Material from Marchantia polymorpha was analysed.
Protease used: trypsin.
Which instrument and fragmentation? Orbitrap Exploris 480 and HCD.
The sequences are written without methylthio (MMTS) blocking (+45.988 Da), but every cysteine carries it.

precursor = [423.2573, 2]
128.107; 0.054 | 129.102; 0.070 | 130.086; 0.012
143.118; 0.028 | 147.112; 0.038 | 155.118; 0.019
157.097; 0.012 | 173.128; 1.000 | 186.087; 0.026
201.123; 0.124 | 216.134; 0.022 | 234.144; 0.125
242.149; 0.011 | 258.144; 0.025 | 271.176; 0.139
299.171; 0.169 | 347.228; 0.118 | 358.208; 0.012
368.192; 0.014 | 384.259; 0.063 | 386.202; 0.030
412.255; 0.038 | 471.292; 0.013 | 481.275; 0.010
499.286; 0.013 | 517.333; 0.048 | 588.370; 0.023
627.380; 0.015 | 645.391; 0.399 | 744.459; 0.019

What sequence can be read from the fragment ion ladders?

The precursor m/z of 423.2573 at charge 2+ translates to a neutral mass of 844.500 Da.

From the C-terminus, the y series, with water plus one proton (19.018) as its origin:
y1 147.112: +128.094 = K
y2 234.144: +87.032 = S
y3 347.228: +113.084 = L/I
y5 517.333: +170.105 = maybe A + V, or G + L/I; order not shown
y6 588.370: +71.037 = A
y7 645.391: +57.021 = G
y8 744.459: +99.068 = V
Going from the last y ion to the whole peptide (MH+): 101.05 = T

Here is the b series, read from the N-terminus and starting from a proton (1.007):
b2 201.123: +200.116 = maybe L/I + S, or T + V; order not shown
b3 258.144: +57.021 = G
b(n) 386.202: +128.058 = maybe Q, or A + G; order not shown
b(n) 499.286: +113.084 = L/I
Subtracting water and the last b ion from MH+: 328.21 = a gap of unknown composition

b 386.202 plus y 517.333 differs from the neutral mass plus two protons by 57.02 = G

The matching peptide is TVGAGIISK; 844.502 Da is its calculated mass. Caveat: nothing in these steps tells L from I.

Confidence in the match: 99%
Fragment matches: 147.112 -> y_1, 234.144 -> y_2, 347.228 -> y_3, 517.333 -> y_5, 588.370 -> y_6, 645.391 -> y_7, 744.459 -> y_8, 201.123 -> b_2, 258.144 -> b_3, 386.202 -> b_5, 499.286 -> b_6, 129.102 -> y_1-18, 130.086 -> y_1-17, 216.134 -> y_2-18, 627.380 -> y_7-18, 368.192 -> b_5-18, 481.275 -> b_6-18, 173.128 -> a_2, 358.208 -> a_5, 471.292 -> a_6, 157.097 -> internal-VG, 186.087 -> internal-GAG, 242.149 -> internal-AGI, 299.171 -> internal-GAGI